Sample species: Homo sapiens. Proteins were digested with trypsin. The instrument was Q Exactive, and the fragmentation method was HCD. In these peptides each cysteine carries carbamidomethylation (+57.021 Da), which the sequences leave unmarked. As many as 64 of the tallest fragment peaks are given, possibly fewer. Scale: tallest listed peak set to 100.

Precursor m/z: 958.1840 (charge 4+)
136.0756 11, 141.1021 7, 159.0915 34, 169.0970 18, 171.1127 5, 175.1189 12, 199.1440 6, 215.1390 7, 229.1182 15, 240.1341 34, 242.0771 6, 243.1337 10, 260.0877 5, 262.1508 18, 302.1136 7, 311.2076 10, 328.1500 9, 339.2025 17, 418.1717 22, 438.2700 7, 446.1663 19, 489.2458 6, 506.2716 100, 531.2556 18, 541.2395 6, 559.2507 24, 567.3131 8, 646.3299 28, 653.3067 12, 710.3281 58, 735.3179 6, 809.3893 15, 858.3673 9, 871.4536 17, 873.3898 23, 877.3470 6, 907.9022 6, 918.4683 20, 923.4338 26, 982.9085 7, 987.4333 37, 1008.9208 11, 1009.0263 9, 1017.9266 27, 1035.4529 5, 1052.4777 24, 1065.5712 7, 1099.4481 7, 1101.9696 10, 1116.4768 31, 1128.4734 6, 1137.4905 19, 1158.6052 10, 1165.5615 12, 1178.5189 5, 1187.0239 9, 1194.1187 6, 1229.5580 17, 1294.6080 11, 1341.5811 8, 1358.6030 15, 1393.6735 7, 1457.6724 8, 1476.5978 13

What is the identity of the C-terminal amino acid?
Residue: arginine (R).

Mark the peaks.
175.1189 y1, 262.1508 y2, 506.2716 y4, 653.3067 y5, 710.3281 y6, 873.3898 y7, 987.4333 y8, 1116.4768 y9, 1229.5580 y10, 1358.6030 y11, 1457.6724 y12, 260.0877 b3, 446.1663 b4, 559.2507 b5, 1017.9266 b18²⁺, 1101.9696 b20²⁺, 1137.4905 b21²⁺, 1187.0239 b22²⁺, 489.2458 y4-NH3, 646.3299 y6-CH4SO, 809.3893 y7-CH4SO, 923.4338 y8-CH4SO, 1052.4777 y9-CH4SO, 1099.4481 y9-NH3, 1165.5615 y10-CH4SO, 1294.6080 y11-CH4SO, 1341.5811 y11-NH3, 1393.6735 y12-CH4SO, 242.0771 b3-H2O, 541.2395 b5-H2O, 1008.9208 b18-H2O²⁺, 1178.5189 b22-NH3²⁺, 418.1717 a4, 531.2556 a5, 141.1021 int(AP-CO), 169.0970 int(AP), 171.1127 int(LG), 199.1440 int(VV), 215.1390 int(EL-CO), 229.1182 int(VE), 240.1341 int(APA), 243.1337 int(EL), 302.1136 int(DW), 339.2025 int(PAAV), 438.2700 int(PAAVV), 567.3131 int(PAAVVE), 136.0756 imm Y, 159.0915 imm W

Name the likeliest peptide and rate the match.
1) GSDWLGDQDAIHYM(+15.99)TEQAPAAVVELENYGM(+15.99)PFSR 0.99

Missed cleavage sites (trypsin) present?
Missed sites: 0.

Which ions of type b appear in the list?
b3, b4, b5, b18, b20, b21 and b22.

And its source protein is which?
Succinate dehydrogenase [ubiquinone] flavoprotein subunit, mitochondrial (SDHA, P31040), residues 129 to 162.